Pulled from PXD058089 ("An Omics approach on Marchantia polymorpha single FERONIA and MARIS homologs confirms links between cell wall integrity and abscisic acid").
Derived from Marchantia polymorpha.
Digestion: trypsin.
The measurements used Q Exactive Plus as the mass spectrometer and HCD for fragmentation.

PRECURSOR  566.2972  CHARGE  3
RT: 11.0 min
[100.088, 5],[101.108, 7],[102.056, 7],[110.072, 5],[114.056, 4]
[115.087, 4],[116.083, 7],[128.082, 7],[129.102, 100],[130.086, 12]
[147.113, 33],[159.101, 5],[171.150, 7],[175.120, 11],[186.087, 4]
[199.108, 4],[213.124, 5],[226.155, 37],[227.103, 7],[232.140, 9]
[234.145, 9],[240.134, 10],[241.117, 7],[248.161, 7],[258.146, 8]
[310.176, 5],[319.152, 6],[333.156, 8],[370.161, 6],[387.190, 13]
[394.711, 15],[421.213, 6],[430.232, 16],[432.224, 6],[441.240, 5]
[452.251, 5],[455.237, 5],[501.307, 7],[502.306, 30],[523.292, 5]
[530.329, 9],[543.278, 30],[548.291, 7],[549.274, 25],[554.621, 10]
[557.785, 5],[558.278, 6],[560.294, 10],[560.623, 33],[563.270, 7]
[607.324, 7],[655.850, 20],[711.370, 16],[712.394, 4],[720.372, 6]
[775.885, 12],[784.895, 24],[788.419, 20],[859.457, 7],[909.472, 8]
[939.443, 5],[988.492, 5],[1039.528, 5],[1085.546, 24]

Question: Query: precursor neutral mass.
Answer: 1695.870 Da, calculated as (m/z − 1.00728) × 3.

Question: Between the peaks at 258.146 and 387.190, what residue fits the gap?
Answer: gap=129.044; residue=glutamate (E); residue mass=129.043

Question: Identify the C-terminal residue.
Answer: That is lysine (K).

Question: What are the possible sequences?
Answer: KEEPKPEAPKEEASK (high)

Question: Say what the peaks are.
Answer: 129.102 -> y(1)-H2O, 226.155 -> internal PK, 560.623 -> precursor-NH3 3+, 147.113 -> y(1), 543.278 -> y(10) 2+, 1085.546 -> y(10), 784.895 -> y(14) 2+, 788.419 -> y(7), 655.850 -> y(12) 2+, 711.370 -> y(13)-H2O 2+, 430.232 -> y(8) 2+, 394.711 -> y(7) 2+, 387.190 -> b(3), 130.086 -> y(1)-NH3, 775.885 -> b(14) 2+, 560.294 -> precursor-H2O 3+, 240.134 -> b(2)-H2O, 234.145 -> y(2), 258.146 -> b(2), 909.472 -> b(8), 227.103 -> internal EP, 859.457 -> y(8), 241.117 -> b(2)-NH3, 101.108 -> a(1), 607.324 -> y(11) 2+, 102.056 -> imm(E), 563.270 -> y(5), 370.161 -> b(3)-NH3, 720.372 -> y(13) 2+, 523.292 -> internal PKPEA, 452.251 -> internal EPKP, 455.237 -> b(8) 2+, 988.492 -> y(9), 199.108 -> internal EP-CO

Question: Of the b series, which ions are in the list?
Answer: b2, b3, b8 and b14.

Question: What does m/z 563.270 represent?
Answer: The peak at m/z 563.270 is the ion y(5), which here means the last 5 residues (EEASK), charge 1+.

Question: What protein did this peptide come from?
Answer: Uncharacterized protein (AXG93_1193s1030, A0A176WKX2), residues 302 to 316.

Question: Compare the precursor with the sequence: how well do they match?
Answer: Expected m/z 566.2966; deviation +1.1 ppm.